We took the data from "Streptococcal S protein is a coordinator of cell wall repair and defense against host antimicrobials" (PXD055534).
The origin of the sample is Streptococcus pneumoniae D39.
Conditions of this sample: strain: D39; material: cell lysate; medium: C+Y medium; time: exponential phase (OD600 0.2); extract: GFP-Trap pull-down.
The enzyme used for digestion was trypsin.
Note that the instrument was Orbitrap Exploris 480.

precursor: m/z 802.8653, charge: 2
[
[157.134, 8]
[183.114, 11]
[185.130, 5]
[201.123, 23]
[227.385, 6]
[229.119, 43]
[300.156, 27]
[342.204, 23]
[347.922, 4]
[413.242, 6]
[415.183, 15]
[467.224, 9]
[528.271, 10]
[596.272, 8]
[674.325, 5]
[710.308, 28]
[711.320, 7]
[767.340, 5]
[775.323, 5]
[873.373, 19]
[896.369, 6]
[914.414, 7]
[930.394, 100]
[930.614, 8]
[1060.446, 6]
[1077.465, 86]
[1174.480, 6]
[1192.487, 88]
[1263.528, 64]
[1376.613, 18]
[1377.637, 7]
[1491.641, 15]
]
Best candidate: LDLADFGYNEREY
Match probability: 0.99
Monoisotopic mass: 1603.7155 Da
Precursor mass error: +0.4 ppm
Intensity explained: 90%
Backbone bonds with an ion: 10 of 12
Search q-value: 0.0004
Measured neutral mass: 1603.716 Da
Residues whose order the peaks leave open: R11-Y13
Identified fragments: 930.394 y7 | 1192.487 y9 | 1077.465 y8 | 1263.528 y10 | 229.119 b2 | 710.308 y5 | 300.156 int(DLA) | 201.123 a2 | 342.204 b3 | 873.373 y6 | 1376.613 y11 | 1491.641 y12 | 415.183 int(DLAD) | 528.271 b5 | 467.224 y3 | 596.272 y4 | 157.134 int(LA-CO) | 1060.446 y8-NH3 | 413.242 b4 | 1174.480 y9-H2O | 185.130 int(LA)